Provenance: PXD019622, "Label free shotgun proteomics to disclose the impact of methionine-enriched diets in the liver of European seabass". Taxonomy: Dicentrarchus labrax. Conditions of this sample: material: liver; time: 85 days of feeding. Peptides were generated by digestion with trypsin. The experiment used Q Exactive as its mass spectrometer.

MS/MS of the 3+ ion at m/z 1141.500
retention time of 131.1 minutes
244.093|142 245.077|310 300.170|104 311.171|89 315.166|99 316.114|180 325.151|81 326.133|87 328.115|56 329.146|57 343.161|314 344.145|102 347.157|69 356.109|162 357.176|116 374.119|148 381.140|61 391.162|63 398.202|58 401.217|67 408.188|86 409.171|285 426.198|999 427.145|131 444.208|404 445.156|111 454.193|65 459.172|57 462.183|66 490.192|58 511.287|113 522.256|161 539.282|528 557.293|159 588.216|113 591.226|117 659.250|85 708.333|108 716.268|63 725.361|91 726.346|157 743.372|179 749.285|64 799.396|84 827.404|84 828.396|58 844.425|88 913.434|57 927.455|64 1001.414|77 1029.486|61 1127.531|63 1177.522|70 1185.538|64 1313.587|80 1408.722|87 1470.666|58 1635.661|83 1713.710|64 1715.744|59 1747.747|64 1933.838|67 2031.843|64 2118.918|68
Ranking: {"DNLTLWTSDMQGEGEEQNKEALQDVEDEAQ": 0.90}
Mods: none
Formula: C140H216N38O60S
Explained intensity: 65%
Bond coverage: 9 of 29
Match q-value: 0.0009
Protein match: 14-3-3 protein epsilon (ywhae1, A0A8P4GQE6)
Protein's organism: Dicentrarchus labrax
Precursor neutral mass: 3421.478 Da
Labelled peaks:
244.093|142 [internal QD] 245.077|310 [internal ED] 300.170|104 [internal LW] 311.171|89 [unassigned] 315.166|99 [a3] 316.114|180 [internal EGE] 325.151|81 [b3-H2O] 326.133|87 [b3-NH3] 328.115|56 [unassigned] 329.146|57 [y3-H2O] 343.161|314 [b3] 344.145|102 [internal DVE] 347.157|69 [y3] 356.109|162 [internal EDE-H2O] 357.176|116 [internal LQD] 374.119|148 [internal EDE] 381.140|61 [unassigned] 391.162|63 [unassigned] 398.202|58 [unassigned] 401.217|67 [internal TLW] 408.188|86 [unassigned] 409.171|285 [unassigned] 426.198|999 [b4-H2O] 427.145|131 [unassigned] 444.208|404 [b4] 445.156|111 [y4-NH3] 454.193|65 [unassigned] 459.172|57 [internal DVED] 462.183|66 [y4] 490.192|58 [internal WTSD] 511.287|113 [unassigned] 522.256|161 [unassigned] 539.282|528 [b5-H2O] 557.293|159 [b5] 588.216|113 [unassigned] 591.226|117 [y5] 659.250|85 [unassigned] 708.333|108 [unassigned] 716.268|63 [unassigned] 725.361|91 [b6-H2O] 726.346|157 [b6-NH3] 743.372|179 [b6] 749.285|64 [unassigned] 799.396|84 [unassigned] 827.404|84 [unassigned] 828.396|58 [unassigned] 844.425|88 [b7] 913.434|57 [b8-H2O] 927.455|64 [unassigned] 1001.414|77 [unassigned] 1029.486|61 [unassigned] 1127.531|63 [unassigned] 1177.522|70 [b10] 1185.538|64 [unassigned] 1313.587|80 [unassigned] 1408.722|87 [unassigned] 1470.666|58 [y13-H2O] 1635.661|83 [unassigned] 1713.710|64 [unassigned] 1715.744|59 [unassigned] 1747.747|64 [unassigned] 1933.838|67 [unassigned] 2031.843|64 [unassigned] 2118.918|68 [unassigned]